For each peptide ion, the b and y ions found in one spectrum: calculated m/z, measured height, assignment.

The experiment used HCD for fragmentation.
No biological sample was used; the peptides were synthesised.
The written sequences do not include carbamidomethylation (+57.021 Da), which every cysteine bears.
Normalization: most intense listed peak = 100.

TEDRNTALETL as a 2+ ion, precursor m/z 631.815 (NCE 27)
132.102 17 y1
231.098 12 b2
233.150 81 y2
359.162 2 b6^2
362.192 9 y3
394.680 9 b7^2
451.222 13 b8^2
475.276 3 y4
515.744 31 b9^2
546.313 1 y5
566.267 32 b10^2
616.269 3 b5
717.316 8 b6
788.353 43 b7
901.437 72 b8
1030.480 100 b9
1032.532 5 y9
1131.528 11 b10

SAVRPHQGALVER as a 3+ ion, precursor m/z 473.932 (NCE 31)
159.076 30 b2
175.119 35 y1
258.145 4 b3
258.661 3 y4^2
304.162 11 y2
324.682 19 b6^2
386.719 6 y7^2
388.712 42 b7^2
403.230 32 y3
414.246 15 b4
417.222 34 b8^2
452.741 25 b9^2
455.249 5 y8^2
503.775 10 y9^2
509.283 12 b10^2
511.299 7 b5
516.314 31 y4
581.826 26 y10^2
587.351 20 y5
623.339 14 b12^2
631.360 86 y11^2
644.373 100 y6
648.358 88 b6
666.878 24 y12^2
772.431 24 y7

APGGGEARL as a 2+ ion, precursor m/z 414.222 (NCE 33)
132.102 1 y1
169.097 6 b2
226.119 1 b3
283.140 1 b4
288.203 1 y2
340.162 1 b5
359.240 9 y3
378.704 51 y8^2
469.204 1 b6
488.283 1 y4
545.304 4 y5
602.326 19 y6
659.347 100 y7
756.400 6 y8

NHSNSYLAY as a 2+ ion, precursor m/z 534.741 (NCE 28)
182.081 100 y1
252.109 12 b2
253.118 64 y2
270.612 1 b5^2
339.141 4 b3
352.143 8 b6^2
366.202 2 y3
408.685 8 b7^2
444.204 1 b8^2
453.184 3 b4
540.216 26 b5
703.279 65 b6
816.363 84 b7
817.373 26 y7
887.401 45 b8

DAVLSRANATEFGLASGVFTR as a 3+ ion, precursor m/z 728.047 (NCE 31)
175.119 15 y1
187.071 26 b2
276.167 6 y2
286.140 25 b3
399.224 7 b4
423.235 13 y3
449.741 4 b9^2
500.265 6 b10^2
522.303 11 y4
564.786 11 b11^2
579.325 59 y5
638.320 6 b12^2
642.357 5 b6
666.357 100 y6
666.831 17 b13^2
713.394 8 b7
737.394 95 y7
758.891 4 b15^2
827.437 10 b8
848.942 5 y16^2
850.478 25 y8
892.458 18 y17^2
898.474 17 b9
907.500 62 y9
949.000 28 y18^2
998.534 10 y19^2
999.522 13 b10
1054.568 26 y10
1128.564 45 b11
1183.611 7 y11
1275.633 7 b12
1332.654 20 b13

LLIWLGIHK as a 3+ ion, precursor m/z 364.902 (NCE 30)
147.113 18 y1
227.175 67 b2
284.172 100 y2
397.256 9 y3
454.277 89 y4
567.361 89 y5
753.441 95 y6

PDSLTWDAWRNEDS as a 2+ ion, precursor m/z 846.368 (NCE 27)
213.087 50 b2
300.119 79 b3
413.203 33 b4
514.251 23 b5
620.263 38 y5
700.330 15 b6
736.334 18 b12^2
793.847 27 b13^2
806.343 21 y6
815.357 28 b7
877.380 54 y7
992.407 82 y8
1178.486 76 y9
1279.534 100 y10
1392.618 16 y11
1479.650 21 y12
1594.677 15 y13

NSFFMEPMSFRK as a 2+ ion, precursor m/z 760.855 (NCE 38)
147.113 28 y1
202.082 27 b2
349.151 50 b3
765.408 100 y6
894.450 28 y7
1025.491 43 y8
1172.559 37 y9
1319.628 13 y10

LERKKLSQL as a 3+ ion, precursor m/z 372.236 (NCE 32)
132.102 100 y1
243.134 40 b2
328.216 24 b5^2
384.758 43 b6^2
428.274 39 b7^2
436.787 34 y7^2
492.303 27 b8^2
501.309 13 y8^2
527.330 28 b4
655.425 67 b5
768.509 13 b6

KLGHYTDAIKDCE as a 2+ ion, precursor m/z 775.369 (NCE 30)
148.060 19 y1
242.186 9 b2
299.208 9 b3
308.091 57 y2
408.206 6 b7^2
423.118 18 y3
436.267 39 b4
443.725 10 b8^2
551.213 86 y4
599.330 46 b5
621.828 38 b11^2
626.269 19 y10^2
654.780 22 y11^2
664.297 19 y5
700.378 8 b6
701.843 100 b12^2
735.334 24 y6
815.405 37 b7
850.361 12 y7
886.442 29 b8
951.409 27 y8
999.526 76 b9
1114.472 23 y9
1127.621 21 b10
1242.648 19 b11

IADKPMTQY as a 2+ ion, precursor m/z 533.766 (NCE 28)
182.081 94 y1
185.128 96 b2
300.155 13 b3
310.140 16 y2
328.675 1 b6^2
379.199 9 b7^2
411.187 9 y3
428.250 9 b4
443.229 14 b8^2
477.223 10 y8^2
542.228 1 y4
639.281 47 y5
656.344 19 b6
757.391 37 b7
767.376 13 y6
882.403 89 y7
885.450 42 b8
953.440 100 y8